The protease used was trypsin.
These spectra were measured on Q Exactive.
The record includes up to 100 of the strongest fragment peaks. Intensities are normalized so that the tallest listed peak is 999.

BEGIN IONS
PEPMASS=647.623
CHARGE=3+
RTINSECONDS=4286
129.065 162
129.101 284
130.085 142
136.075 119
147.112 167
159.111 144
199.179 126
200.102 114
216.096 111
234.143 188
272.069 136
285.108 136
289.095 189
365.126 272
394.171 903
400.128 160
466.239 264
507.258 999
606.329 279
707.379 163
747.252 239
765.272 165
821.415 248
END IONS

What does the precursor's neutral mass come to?
With 1.00728 as the proton mass, (m/z − 1.00728) × 3 = 1939.847 Da.

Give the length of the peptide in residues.
17 residues long.

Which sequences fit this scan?
QC(+57.02)QC(+57.02)TSVGAQNTVIC(+57.02)SK
Reliability: 0.99

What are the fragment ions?
147.11 is y1 | 234.14 is y2 | 394.17 is y3 | 507.26 is y4 | 606.33 is y5 | 707.38 is y6 | 821.42 is y7 | 289.10 is b2 | 765.27 is b6 | 129.10 is y1-H2O | 130.09 is y1-NH3 | 466.24 is y8-H2O(2+) | 272.07 is b2-NH3 | 400.13 is b3-NH3 | 747.25 is b6-H2O | 129.07 is internal GA | 200.10 is internal AQ | 216.10 is internal NT

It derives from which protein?
Epithelial cell adhesion molecule (EPCAM, P16422, Homo sapiens), residues 45 to 61.